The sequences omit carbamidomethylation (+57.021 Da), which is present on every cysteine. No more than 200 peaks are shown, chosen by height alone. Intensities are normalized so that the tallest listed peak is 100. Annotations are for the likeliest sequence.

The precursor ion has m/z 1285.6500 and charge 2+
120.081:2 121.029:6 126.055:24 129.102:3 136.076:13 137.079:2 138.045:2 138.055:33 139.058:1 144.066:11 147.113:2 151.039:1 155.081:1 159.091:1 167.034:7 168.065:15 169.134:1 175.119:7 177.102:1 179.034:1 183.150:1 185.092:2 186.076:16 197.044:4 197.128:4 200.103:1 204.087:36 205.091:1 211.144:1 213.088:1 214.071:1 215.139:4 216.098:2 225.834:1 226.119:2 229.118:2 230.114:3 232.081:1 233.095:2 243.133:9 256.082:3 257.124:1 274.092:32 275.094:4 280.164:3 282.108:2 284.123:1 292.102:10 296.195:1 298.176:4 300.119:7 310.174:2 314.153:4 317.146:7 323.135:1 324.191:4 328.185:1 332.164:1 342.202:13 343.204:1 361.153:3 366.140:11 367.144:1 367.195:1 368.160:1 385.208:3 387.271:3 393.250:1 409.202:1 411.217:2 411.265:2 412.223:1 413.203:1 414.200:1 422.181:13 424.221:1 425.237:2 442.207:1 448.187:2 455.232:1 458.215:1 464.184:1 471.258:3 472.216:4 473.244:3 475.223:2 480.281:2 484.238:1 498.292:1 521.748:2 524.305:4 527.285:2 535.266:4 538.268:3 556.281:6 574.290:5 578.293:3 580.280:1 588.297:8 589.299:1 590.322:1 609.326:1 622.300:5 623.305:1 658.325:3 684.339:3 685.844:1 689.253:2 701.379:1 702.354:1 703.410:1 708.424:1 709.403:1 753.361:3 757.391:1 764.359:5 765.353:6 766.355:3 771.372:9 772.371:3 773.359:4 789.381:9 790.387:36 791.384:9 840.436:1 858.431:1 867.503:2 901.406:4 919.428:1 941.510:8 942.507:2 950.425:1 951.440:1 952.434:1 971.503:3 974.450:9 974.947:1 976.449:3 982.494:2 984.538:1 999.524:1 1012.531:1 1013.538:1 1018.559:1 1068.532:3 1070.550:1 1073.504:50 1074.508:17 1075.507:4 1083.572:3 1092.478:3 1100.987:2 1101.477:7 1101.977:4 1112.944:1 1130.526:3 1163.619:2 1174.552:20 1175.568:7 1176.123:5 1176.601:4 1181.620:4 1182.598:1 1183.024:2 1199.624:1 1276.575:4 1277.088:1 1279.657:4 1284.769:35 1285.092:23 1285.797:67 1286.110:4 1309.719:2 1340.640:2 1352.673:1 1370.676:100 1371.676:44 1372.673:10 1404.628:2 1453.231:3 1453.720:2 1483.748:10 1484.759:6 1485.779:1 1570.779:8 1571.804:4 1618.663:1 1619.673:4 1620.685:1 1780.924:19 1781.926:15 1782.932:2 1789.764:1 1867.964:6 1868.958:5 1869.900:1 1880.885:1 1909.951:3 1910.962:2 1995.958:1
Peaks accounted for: 175.119 y(1) | 422.181 y(3) | 535.266 y(4) | 622.300 y(5) | 790.387 y(7) | 919.428 y(8) | 976.449 y(9) | 1073.504 y(10) | 1174.552 y(11) | 1370.676 y(13) | 685.844 y(13)++ | 1483.748 y(14) | 1570.779 y(15) | 1780.924 y(17) | 229.118 b(2) | 328.185 b(3) | 789.381 b(7) | 999.524 b(9) | 1199.624 b(11) | 773.359 y(7)-NH3 | 1352.673 y(13)-H2O | 310.174 b(3)-H2O | 771.372 b(7)-H2O | 982.494 b(9)-NH3 | 1068.532 b(10)-H2O | 1181.620 b(11)-H2O | 1182.598 b(11)-NH3 | 1279.657 b(12)-NH3 | 155.081 internal-PG | 169.134 internal-PV-CO | 183.150 internal-PL-CO | 197.128 internal-PV | 211.144 internal-PL | 230.114 internal-TQ | 233.095 internal-MT | 280.164 internal-PLS-H2O | 284.123 internal-PGE | 298.176 internal-PLS | 314.153 internal-VMT-H2O | 332.164 internal-VMT | 361.153 internal-MTQ | 448.187 internal-SISC | 623.305 y(5) iso1 | 772.371 b(7)-H2O iso1 | 791.384 y(7) iso1 | 1074.508 y(10) iso1 | 1075.507 y(10) iso2 | 1371.676 y(13) iso1 | 1372.673 y(13) iso2 | 1484.759 y(14) iso1 | 1781.926 y(17) iso1 | 1782.932 y(17) iso2
Ranking:
  DIVMTQTPLSLPVTPGEPASISCR with an M+1 precursor [fairly confident, 90%]
PTMs: only the fixed ones; Molecular formula: C110H185N29O37S2; Calculated monoisotopic mass: 2568.2928 Da; Matched intensity: 41%; Cleavages seen: 15 of 23

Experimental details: Sample source (organism): Homo sapiens. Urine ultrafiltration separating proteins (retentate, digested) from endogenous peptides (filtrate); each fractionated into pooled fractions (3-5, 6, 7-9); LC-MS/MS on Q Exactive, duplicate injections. Recorded for this sample: material: urine; clinical group: healthy; extract: protein fraction (ultrafiltration retentate, digested); fraction: fraction 3-5; method: LC-MS/MS, Q Exactive. Fragmentation mode: HCD.